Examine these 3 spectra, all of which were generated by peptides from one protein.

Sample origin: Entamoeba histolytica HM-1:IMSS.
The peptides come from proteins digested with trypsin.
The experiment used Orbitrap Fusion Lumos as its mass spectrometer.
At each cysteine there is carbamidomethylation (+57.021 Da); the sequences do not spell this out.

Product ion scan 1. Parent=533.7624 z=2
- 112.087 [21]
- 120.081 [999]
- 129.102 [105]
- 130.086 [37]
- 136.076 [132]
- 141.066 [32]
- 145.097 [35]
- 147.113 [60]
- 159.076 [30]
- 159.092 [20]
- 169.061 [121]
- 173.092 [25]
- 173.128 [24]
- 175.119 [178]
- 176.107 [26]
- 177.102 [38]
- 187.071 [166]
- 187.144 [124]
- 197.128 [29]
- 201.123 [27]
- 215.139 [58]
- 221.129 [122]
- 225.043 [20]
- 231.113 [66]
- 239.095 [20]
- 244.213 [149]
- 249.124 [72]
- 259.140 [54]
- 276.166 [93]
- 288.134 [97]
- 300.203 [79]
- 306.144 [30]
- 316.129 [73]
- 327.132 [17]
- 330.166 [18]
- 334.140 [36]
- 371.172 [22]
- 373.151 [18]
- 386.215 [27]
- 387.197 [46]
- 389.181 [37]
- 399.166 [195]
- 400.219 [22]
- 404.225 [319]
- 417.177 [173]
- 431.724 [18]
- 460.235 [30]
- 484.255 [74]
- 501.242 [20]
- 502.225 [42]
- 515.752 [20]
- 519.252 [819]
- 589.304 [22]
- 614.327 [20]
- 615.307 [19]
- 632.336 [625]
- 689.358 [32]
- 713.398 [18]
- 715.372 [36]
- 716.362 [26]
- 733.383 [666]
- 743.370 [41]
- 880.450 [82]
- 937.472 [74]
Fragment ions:
y1+	175.119
y2+	276.166
y3+	404.225
y4+	519.252
y5+	632.336
y6+	733.383
y7+	880.450
y8+	937.472
b2+	187.071
b3+	334.140
y2-NH3+	259.140
y3-H2O+	386.215
y3-NH3+	387.197
y4-H2O+	501.242
y4-NH3+	502.225
y5-H2O+	614.327
y5-NH3+	615.307
y6-H2O+	715.372
y6-NH3+	716.362
y7-H2O++	431.724
y8-H2O++	460.235
b2-H2O+	169.061
b3-H2O+	316.129
b4-H2O+	417.177
a2+	159.076
a3+	306.144
internal TL-CO	187.144
internal TL-H2O	197.128
internal TL	215.139
internal FT-CO	221.129
internal FT-H2O	231.113
internal FT	249.124
internal TLD	330.166
immonium R-NH3	112.087
immonium F	120.081
Call: EGFTLDQTR
Assignment confidence: confident

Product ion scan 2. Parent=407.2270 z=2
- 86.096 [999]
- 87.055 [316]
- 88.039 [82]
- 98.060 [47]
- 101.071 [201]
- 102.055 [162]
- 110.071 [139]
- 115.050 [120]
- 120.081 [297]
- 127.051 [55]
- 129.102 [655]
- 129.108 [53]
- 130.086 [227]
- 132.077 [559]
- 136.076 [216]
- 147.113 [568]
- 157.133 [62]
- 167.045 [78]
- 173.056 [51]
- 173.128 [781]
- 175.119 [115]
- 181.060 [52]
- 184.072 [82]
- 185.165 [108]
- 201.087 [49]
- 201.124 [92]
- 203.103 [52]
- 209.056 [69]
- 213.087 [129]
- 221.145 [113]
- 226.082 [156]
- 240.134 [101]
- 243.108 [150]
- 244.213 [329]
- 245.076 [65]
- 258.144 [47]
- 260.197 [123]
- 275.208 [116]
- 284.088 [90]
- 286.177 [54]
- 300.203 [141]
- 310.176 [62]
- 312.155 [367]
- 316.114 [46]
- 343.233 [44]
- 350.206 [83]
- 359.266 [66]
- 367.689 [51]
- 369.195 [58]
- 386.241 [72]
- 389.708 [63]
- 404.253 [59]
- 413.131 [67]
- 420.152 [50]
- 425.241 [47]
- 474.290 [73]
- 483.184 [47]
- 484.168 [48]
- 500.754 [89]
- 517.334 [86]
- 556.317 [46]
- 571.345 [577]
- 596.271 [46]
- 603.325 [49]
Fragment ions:
y1+	147.113
y2+	260.197
y3+	359.266
y4+	474.290
y5+	571.345
y5++	286.177
y6++	350.206
b2+	243.108
y1-H2O+	129.102
y1-NH3+	130.086
b2-NH3+	226.082
a1+	87.055
internal PDV	312.155
internal PDVI	425.241
immonium L/I	86.096
immonium D	88.039
immonium Q	101.071
Call: NQPDVIK
Assignment confidence: confident

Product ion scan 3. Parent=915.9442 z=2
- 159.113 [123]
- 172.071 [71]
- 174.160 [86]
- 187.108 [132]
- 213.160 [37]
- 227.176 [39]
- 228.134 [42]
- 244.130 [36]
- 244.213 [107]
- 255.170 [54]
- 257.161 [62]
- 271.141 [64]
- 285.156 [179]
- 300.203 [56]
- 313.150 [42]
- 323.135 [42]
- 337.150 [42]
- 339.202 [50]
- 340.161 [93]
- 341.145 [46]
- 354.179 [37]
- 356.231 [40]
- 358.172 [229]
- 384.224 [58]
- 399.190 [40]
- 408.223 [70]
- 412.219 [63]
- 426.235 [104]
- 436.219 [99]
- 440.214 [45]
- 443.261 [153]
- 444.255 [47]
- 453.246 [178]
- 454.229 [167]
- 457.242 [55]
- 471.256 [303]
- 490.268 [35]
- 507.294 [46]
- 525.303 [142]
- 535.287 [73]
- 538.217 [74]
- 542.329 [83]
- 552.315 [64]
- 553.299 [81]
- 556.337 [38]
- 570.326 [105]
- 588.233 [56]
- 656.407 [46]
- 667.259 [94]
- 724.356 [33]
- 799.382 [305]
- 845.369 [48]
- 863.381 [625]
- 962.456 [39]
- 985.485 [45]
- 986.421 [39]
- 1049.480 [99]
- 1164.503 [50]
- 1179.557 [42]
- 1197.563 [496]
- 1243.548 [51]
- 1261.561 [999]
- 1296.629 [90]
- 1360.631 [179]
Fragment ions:
y4+	538.217
y5+	667.259
y7+	863.381
y8+	962.456
y9+	1049.480
y10+	1164.503
y11+	1261.561
y12+	1360.631
b2+	187.108
b3+	244.130
b4+	358.172
b5+	471.256
b6+	570.326
y7-CH4SO+	799.382
y7-H2O+	845.369
y9-CH4SO+	985.485
y11-CH4SO+	1197.563
y11-H2O+	1243.548
y12-CH4SO+	1296.629
b4-H2O+	340.161
b4-NH3+	341.145
b5-H2O+	453.246
b5-NH3+	454.229
b6-H2O+	552.315
b6-NH3+	553.299
a2+	159.113
a5+	443.261
a6+	542.329
internal GN	172.071
internal IV	213.160
internal NI	228.134
internal VGN	271.141
internal GNI	285.156
internal VGNI	384.224
internal VPDS	399.190
internal PVEM[+15.9949]D	588.233
Call: SVGNIVPDSVPVEM[+15.9949]DEK
Assignment confidence: confident

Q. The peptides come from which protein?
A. serine--tRNA ligase (EHI_092640, C4LV24).

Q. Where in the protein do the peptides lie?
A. NQPDVIK (10-16), EGFTLDQTR (42-50), SVGNIVPDSVPVEMDEK (110-126).

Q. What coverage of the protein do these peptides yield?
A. 7% (33 of 453 residues).